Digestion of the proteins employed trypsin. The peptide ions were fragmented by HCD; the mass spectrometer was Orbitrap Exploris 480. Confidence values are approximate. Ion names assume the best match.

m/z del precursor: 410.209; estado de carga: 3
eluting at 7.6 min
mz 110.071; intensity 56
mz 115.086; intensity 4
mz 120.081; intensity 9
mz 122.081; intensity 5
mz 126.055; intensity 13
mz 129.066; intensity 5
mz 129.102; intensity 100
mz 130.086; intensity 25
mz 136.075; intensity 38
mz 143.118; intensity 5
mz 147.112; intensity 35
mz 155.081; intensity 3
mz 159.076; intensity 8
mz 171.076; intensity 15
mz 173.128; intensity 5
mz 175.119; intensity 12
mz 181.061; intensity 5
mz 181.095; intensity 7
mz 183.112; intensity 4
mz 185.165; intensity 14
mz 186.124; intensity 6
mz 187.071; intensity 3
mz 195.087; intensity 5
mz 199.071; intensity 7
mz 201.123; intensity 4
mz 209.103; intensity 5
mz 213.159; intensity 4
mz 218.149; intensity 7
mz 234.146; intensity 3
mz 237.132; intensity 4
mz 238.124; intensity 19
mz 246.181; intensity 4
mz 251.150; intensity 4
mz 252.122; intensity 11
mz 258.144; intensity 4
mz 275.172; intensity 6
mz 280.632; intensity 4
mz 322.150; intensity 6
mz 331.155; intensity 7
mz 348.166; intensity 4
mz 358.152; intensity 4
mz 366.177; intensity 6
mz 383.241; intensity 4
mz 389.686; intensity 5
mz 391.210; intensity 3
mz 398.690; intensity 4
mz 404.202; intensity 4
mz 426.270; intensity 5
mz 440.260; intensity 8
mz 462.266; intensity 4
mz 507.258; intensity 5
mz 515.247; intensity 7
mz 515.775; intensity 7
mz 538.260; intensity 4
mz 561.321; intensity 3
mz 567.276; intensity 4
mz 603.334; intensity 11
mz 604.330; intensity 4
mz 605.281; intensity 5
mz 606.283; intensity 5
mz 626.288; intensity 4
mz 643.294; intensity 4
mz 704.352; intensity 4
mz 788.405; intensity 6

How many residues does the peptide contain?
12 residues in total.

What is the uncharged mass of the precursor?
In daltons, 1227.605, from (m/z − 1.00728) × 3.

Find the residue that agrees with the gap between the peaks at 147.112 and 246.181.
For a gap of 99.069, the match is valine (V), with residue mass 99.068.

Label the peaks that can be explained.
immonium H at 110.071 | y1-H2O at 129.102 | y1-NH3 at 130.086 | immonium Y at 136.075 | y1 at 147.112 | a2 at 171.076 | b2-H2O at 181.061 | b2 at 199.071 | y2 at 246.181 | int(YGH) at 358.152 | y3 at 383.241 | precursor-H2O^3 at 404.202 | y4 at 440.260 | y10-NH3^2 at 507.258 | y10^2 at 515.775 | b7 at 626.288 | y7 at 788.405

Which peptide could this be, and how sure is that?
(pyro)-QSGGKGQYGHVK (secure, 99%)

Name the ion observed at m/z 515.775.
Assignment for m/z 515.775: y10^2, i.e. the last 10 residues (GGKGQYGHVK), charge 2+.

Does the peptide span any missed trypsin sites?
1 missed, following K5.

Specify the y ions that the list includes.
y1, y2, y3, y4, y7 and y10.